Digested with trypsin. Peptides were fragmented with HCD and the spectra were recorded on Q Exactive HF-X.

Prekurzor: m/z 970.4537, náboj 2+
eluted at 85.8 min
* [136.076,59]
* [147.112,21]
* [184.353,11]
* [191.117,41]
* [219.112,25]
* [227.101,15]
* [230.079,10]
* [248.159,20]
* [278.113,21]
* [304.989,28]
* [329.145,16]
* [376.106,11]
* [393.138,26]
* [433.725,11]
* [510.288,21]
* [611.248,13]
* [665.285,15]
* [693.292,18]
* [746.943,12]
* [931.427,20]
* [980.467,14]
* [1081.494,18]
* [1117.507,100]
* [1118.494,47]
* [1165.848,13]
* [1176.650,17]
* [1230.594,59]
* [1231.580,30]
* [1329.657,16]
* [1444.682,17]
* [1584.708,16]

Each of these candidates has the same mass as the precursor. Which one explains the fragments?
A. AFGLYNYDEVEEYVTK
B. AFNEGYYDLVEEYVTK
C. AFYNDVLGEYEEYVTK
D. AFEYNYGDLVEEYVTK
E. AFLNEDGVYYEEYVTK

Option C.

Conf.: secure, 99%
Labelled peaks:
147.112 y1
248.159 y2
510.288 y4
931.427 y7
1117.507 y9
1230.594 y10
1329.657 y11
1444.682 y12
219.112 b2
611.248 b5
693.292 b6-NH3
191.117 a2
230.079 internal-ND
278.113 internal-YN
329.145 internal-NDV
393.138 internal-YND
136.076 Imm-Y